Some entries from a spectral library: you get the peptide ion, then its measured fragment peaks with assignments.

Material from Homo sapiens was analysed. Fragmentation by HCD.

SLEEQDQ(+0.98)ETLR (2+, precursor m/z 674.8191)
#1 101.071 (87) imm Q
#2 102.056 (91) imm E
#3 129.103 (70)
#4 173.094 (53)
#5 173.129 (1000) a2
#6 175.119 (188) y1
#7 183.113 (40) b2-18
#8 200.140 (258)
#9 201.124 (643) b2
#10 228.135 (113)
#11 241.082 (91) internal EE-18
#12 243.133 (45) internal LE
#13 259.093 (131) internal EE
#14 288.204 (61) y2
#15 330.166 (194) b3
#16 369.141 (70)
#17 389.251 (158) y3
#18 436.710 (39) y7-18(2+)
#19 459.211 (60) b4
#20 484.168 (50)
#21 518.295 (175) y4
#22 589.251 (51)
#23 589.583 (48)
#24 622.304 (50)
#25 647.337 (176) y5
#26 665.300 (42)
#27 665.817 (38) precursor-18(2+)
#28 762.362 (425) y6
#29 778.379 (49)
#30 872.413 (49) y7-18
#31 873.396 (84) y7-17
#32 890.422 (403) y7
#33 892.915 (100)
#34 907.419 (55)
#35 1001.458 (57) y8-18
#36 1019.467 (552) y8
#37 1058.515 (40)
#38 1122.515 (166)
#39 1130.506 (91) y9-18
#40 1148.511 (516) y9
ID confidence: secure, 99%

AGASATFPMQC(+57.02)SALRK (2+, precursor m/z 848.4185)
#1 110.071 (122)
#2 120.081 (68) imm F
#3 129.102 (294) y1-18
#4 147.112 (122) y1
#5 155.081 (62)
#6 175.119 (114)
#7 226.118 (55)
#8 226.154 (58)
#9 242.113 (57)
#10 244.165 (215)
#11 269.124 (164) b4-18
#12 287.134 (81) b4
#13 303.213 (59) y2
#14 340.160 (96) b5-18
#15 358.171 (64) b5
#16 370.172 (57)
#17 423.198 (73)
#18 441.208 (188) b6-18
#19 459.219 (79) b6
#20 499.228 (81)
#21 517.240 (69)
#22 545.777 (157) y9(2+)
#23 557.340 (64) y5-17
#24 570.267 (96)
#25 588.276 (189) b7-18
#26 606.286 (87) b7
#27 619.309 (81) y10(2+)
#28 642.383 (68)
#29 670.335 (57)
#30 748.873 (65) y13(2+)
#31 779.368 (67)
#32 839.411 (116) precursor-18(2+)
#33 839.912 (131) precursor-17(2+)
#34 862.459 (64) y7
#35 947.474 (66)
#36 993.491 (59) y8
#37 1090.547 (1000) y9
#38 1237.616 (221) y10
#39 1239.598 (93)
#40 1338.663 (146) y11
ID confidence: secure, 99%

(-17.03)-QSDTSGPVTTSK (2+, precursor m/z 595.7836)
#1 84.045 (176) a1
#2 84.082 (374) imm K-17
#3 86.097 (478)
#4 88.040 (167) imm D
#5 101.071 (196) imm Q
#6 102.055 (135)
#7 129.103 (760) y1-18
#8 136.076 (492)
#9 147.113 (444) y1
#10 171.076 (182) a2
#11 187.144 (149)
#12 189.087 (193) internal TS
#13 199.072 (146) b2
#14 200.103 (147)
#15 215.138 (145)
#16 226.155 (130)
#17 234.145 (185) y2
#18 244.164 (147)
#19 260.197 (175)
#20 314.099 (138) b3
#21 335.192 (252) y3
#22 357.067 (245)
#23 397.135 (216) b4-18
#24 401.209 (139)
#25 415.147 (408) b4
#26 436.241 (462) y4
#27 466.151 (178)
#28 484.169 (285) b5-18
#29 554.781 (216)
#30 555.275 (520)
#31 578.268 (160)
#32 586.292 (185)
#33 586.779 (651) precursor-18(2+)
#34 587.277 (784) precursor-18(2+) isotope
#35 590.632 (130)
#36 632.364 (438) y6
#37 689.383 (1000) y7
#38 776.413 (703) y8
#39 894.407 (283)
#40 993.422 (330)
ID confidence: secure, 99%